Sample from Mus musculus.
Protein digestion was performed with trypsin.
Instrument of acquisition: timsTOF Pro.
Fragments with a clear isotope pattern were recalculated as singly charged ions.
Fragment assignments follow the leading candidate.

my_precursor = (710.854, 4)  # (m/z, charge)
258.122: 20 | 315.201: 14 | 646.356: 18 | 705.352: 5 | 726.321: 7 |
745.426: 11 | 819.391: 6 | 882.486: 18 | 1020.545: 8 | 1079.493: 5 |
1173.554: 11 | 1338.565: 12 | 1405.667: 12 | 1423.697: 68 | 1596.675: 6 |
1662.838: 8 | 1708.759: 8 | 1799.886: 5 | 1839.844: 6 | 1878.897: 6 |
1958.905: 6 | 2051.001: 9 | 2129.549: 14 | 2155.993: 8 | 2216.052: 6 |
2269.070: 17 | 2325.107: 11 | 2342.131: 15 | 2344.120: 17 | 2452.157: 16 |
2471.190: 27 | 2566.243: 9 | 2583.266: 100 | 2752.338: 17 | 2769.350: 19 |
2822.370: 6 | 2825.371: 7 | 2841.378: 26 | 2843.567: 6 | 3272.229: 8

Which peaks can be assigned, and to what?
258.122 b2, 315.201 y3, 646.356 y6, 745.426 y7, 882.486 y8, 1338.565 b10, 1662.838 y14, 1708.759 b13, 1799.886 y15, 1958.905 b15, 2051.001 y17, 2325.107 y19-NH3, 2342.131 y19, 2452.157 y20-H2O, 2566.243 y21-NH3, 2583.266 y21, 2752.338 y22-NH3, 2769.350 y22

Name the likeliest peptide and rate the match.
AWLQQYHNHC(cam)QEILHHVSMIPAK (confidence 99%)

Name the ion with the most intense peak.
You are looking at y21 at m/z 2583.266, which corresponds to the last 21 residues (LQQYHNHCQEILHHVSMIPAK), charge 1+.

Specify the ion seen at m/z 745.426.
The peak at m/z 745.426 belongs to y7, i.e. the last 7 residues (VSMIPAK), charge 1+.

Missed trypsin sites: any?
Missed cleavages: none.